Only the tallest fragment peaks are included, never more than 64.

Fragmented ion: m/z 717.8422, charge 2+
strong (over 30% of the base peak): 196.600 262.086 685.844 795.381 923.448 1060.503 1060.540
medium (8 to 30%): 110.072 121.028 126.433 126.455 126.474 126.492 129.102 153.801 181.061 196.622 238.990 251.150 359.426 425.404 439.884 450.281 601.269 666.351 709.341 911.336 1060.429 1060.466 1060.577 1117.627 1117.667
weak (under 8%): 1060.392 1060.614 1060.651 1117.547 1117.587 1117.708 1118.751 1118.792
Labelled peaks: 450.281 y3+, 666.351 y5+, 795.381 y6+, 923.448 y7+, 1060.503 y8+, 262.086 b2+, 129.102 y1-H2O+, 110.072 immonium H
Candidates, best first:
1. NM[+15.9949]LHQESEFRK (confidence 99%)
Monoisotopic mass: 1433.6721 Da
Matched intensity: 43%
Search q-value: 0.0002
From protein: Actin cytoskeleton-regulatory complex protein PAN1 (SMACR_05347, A0A8S8ZSI4)
Residues: 589-599
Species: Sordaria macrospora
Precursor neutral mass: 1433.670 Da
Order taken from the database: N1-M2, S7-E8, F9-K11

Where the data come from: Material from Sordaria macrospora was analysed. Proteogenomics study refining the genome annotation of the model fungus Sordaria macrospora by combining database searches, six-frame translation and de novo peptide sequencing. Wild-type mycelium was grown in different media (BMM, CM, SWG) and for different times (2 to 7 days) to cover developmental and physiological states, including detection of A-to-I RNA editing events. Experimental condition: strain: R19027 (wild type); genotype: wild type; genome: PRJNA391581; material: mycelium; time: 7 days; medium: BMM liquid medium; method: trypsin digestion, pH 8. Digested with trypsin.